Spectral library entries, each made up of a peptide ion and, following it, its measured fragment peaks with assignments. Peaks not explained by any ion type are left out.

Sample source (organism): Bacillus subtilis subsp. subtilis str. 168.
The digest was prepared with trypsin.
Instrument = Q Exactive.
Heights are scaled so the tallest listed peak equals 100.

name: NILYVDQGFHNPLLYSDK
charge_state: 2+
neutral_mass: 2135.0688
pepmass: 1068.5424
peaks:
  129.102: 10  # y_1-H2O+
  130.087: 6  # y_1-NH3+
  136.076: 15  # imm Y
  147.113: 15  # y_1+
  200.140: 86  # a_2+
  228.135: 100  # b_2+
  249.160: 8  # int(LY-CO)
  262.140: 17  # y_2+
  277.155: 16  # int(LY)
  313.224: 7  # a_3+
  341.219: 83  # b_3+
  349.173: 34  # y_3+
  491.253: 4  # int(LYVD)
  504.282: 19  # b_4+
  512.236: 40  # y_4+
  603.350: 5  # b_5+
  625.318: 16  # y_5+
  835.457: 39  # y_7+
  949.502: 17  # y_8+
  1086.560: 17  # y_9+
  1187.585: 5  # b_10+
  1233.630: 7  # y_10+
  1290.653: 23  # y_11+
  1301.625: 19  # b_11+
  1401.671: 6  # y_12-NH3+
  1418.704: 7  # y_12+
  1533.740: 29  # y_13+
  1624.849: 7  # b_14+
  1632.803: 17  # y_14+
  1795.859: 7  # y_15+
  1796.875: 12  # y_15+ iso1
  1908.946: 15  # y_16+
Confidence: high

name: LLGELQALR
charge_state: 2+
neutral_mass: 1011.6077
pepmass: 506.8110
peaks:
  171.112: 3  # int(LG)
  175.120: 17  # y_1+
  187.071: 5  # int(GE)
  199.181: 79  # a_2+
  227.175: 16  # b_2+
  243.134: 3  # int(EL)
  288.204: 3  # y_2+
  300.156: 8  # int(LGE)
  356.216: 2  # y_6-H2O++
  359.241: 4  # y_3+
  487.298: 9  # y_4+
  600.384: 18  # y_5+
  729.421: 2  # y_6+
  769.414: 2  # y_7-NH3+
  786.449: 100  # y_7+
  899.532: 14  # y_8+
Confidence: high

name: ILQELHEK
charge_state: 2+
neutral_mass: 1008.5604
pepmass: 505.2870
peaks:
  110.072: 28  # imm H
  129.103: 12  # y_1-H2O+
  147.113: 18  # y_1+
  199.181: 100  # a_2+
  227.177: 16  # b_2+
  413.216: 26  # y_3+
  655.334: 13  # y_5+
  765.391: 19  # y_6-H2O+
  766.372: 27  # y_6-NH3+
  783.398: 46  # y_6+
  896.479: 25  # y_7+
Confidence: high

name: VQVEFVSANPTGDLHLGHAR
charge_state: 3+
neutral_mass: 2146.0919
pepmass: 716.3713
peaks:
  120.081: 14  # imm F
  159.076: 4  # int(SA)
  175.119: 8  # y_1+
  200.139: 11  # a_2+
  201.124: 8  # int(VE-CO)
  211.108: 29  # b_2-NH3+
  219.149: 9  # int(FV-CO)
  228.134: 100  # b_2+
  229.118: 14  # int(VE)
  246.155: 6  # y_2+
  247.144: 4  # int(FV)
  249.124: 4  # int(EF-CO)
  273.119: 5  # int(SAN)
  277.118: 11  # int(EF)
  327.203: 14  # b_3+
  357.174: 7  # int(QVE)
  371.157: 4  # int(PTGD)
  376.187: 20  # int(VEF)
  440.236: 21  # y_4+
  456.245: 5  # b_4+
  475.254: 4  # int(VEFV)
  553.321: 12  # y_5+
  690.380: 10  # y_6+
  723.363: 12  # y_14++
  803.461: 15  # y_7+
  918.488: 5  # y_8+
  975.511: 15  # y_9+
  1076.553: 10  # y_10+
  1155.597: 4  # y_11-H2O+
  1173.613: 98  # y_11+
  1287.648: 24  # y_12+
  1358.688: 5  # y_13+
  1445.727: 11  # y_14+
  1544.783: 6  # y_15+
  1691.862: 9  # y_16+
  1919.972: 6  # y_18+
Confidence: high